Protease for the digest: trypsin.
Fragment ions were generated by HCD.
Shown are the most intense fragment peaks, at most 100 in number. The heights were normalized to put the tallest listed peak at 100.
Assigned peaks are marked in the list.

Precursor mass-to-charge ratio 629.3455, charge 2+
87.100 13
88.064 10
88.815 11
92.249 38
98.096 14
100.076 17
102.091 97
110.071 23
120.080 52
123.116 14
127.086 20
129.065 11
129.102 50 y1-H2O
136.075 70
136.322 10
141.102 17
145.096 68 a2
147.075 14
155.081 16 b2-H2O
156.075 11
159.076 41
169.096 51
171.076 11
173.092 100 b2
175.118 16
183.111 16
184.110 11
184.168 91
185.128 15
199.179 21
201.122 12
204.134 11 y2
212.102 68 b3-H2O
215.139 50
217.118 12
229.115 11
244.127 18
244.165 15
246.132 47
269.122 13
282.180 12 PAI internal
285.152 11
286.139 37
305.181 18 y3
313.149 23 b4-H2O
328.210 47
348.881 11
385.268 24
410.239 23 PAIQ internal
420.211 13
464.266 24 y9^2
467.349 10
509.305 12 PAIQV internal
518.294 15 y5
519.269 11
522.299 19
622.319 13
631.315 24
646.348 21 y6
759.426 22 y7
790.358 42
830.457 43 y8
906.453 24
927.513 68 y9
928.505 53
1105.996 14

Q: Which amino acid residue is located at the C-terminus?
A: Residue: lysine (K).

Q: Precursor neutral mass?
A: The calculation (m/z − 1.00728) × 2 returns 1256.676 Da.

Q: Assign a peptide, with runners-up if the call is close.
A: ATGTPAIQVNTGK 0.99

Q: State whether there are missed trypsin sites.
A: No missed cleavages.